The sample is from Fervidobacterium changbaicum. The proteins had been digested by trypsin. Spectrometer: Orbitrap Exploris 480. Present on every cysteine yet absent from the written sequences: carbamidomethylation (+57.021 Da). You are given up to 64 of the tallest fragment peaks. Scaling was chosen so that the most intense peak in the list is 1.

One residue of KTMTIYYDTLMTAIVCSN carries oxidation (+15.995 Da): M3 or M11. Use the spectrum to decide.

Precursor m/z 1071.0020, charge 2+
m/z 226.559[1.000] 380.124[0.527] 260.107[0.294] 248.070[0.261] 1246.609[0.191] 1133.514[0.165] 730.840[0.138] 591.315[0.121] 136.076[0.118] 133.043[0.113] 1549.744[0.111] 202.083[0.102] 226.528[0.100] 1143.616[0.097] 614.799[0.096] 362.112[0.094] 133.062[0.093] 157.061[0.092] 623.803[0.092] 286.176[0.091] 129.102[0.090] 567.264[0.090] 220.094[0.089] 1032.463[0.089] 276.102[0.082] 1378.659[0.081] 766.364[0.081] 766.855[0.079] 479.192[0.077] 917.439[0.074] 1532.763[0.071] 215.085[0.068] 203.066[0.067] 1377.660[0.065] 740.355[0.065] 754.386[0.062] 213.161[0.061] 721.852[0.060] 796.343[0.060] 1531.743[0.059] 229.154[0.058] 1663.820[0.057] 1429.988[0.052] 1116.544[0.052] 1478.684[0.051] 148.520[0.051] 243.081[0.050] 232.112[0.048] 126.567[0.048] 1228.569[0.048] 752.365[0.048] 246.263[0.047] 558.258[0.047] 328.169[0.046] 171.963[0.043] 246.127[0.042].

KTM[Oxidation]TIYYDTLMTAIVCSN, modified at M3. The ions b5 at 591.315, b9 at 1133.514 and b10 at 1246.609 fit M3 and not M11.

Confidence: 99%
Peak assignments: 133.06: y1, 220.09: y2, 380.12: y3, 479.19: y4, 591.32: b5, 754.39: b6, 917.44: b7, 1032.46: b8, 1133.51: b9, 567.26: b9^2, 1246.61: b10, 623.80: b10^2, 1377.66: b11, 1478.68: b12, 1549.74: b13, 202.08: y2-H2O, 203.07: y2-NH3, 362.11: y3-H2O, 558.26: b9-H2O^2, 1228.57: b10-H2O, 614.80: b10-H2O^2, 730.84: b12-H2O^2, 1531.74: b13-H2O, 766.36: b13-H2O^2, 766.86: b13-NH3^2, 213.16: internal IV, 232.11: internal VC-CO, 248.07: internal CS, 260.11: internal VC, 286.18: internal TAI, 133.04: imm(C(cam)), 136.08: imm(Y), 1378.66: b11 isotope